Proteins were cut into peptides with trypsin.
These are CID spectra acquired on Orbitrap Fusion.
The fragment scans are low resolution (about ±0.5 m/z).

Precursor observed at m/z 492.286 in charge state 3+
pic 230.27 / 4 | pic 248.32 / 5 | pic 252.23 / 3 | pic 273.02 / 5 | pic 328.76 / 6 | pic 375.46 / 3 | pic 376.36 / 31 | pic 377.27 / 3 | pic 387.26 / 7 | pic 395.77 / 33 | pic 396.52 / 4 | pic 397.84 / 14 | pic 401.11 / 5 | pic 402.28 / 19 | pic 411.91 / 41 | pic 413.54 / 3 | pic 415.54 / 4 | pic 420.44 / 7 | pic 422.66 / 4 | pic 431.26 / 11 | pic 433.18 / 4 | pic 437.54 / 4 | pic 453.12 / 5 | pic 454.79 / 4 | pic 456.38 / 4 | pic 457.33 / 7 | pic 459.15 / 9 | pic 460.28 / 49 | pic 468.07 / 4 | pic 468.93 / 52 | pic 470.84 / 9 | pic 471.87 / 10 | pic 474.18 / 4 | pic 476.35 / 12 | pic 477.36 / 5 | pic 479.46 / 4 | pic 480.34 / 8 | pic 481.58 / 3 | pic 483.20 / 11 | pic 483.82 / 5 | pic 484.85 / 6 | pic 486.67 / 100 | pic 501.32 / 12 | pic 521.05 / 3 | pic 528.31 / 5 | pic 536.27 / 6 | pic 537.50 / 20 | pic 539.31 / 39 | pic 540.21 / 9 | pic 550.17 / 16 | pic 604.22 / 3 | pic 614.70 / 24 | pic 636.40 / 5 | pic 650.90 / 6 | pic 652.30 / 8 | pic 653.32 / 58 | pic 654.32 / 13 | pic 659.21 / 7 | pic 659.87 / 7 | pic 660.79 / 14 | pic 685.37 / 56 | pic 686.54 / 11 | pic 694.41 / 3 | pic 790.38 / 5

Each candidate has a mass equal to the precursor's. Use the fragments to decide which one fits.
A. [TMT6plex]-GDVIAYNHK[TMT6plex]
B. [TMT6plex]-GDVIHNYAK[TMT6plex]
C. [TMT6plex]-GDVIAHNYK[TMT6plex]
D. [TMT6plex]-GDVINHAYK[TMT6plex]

The peptide is [TMT6plex]-GDVIAHNYK[TMT6plex] (C).

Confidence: 99%
Peak identities:
376.36,y1
539.31,y2
653.32,y3
790.38,y4
395.77,y4++
431.26,y5++
537.50,y7++
402.28,b2
501.32,b3
685.37,b5
411.91,b6++
468.93,b7++
550.17,b8++
483.20,b3-H2O
486.67,p-H2O+++
377.27,y1 iso1
540.21,y2 iso1
654.32,y3 iso1
686.54,b5 iso1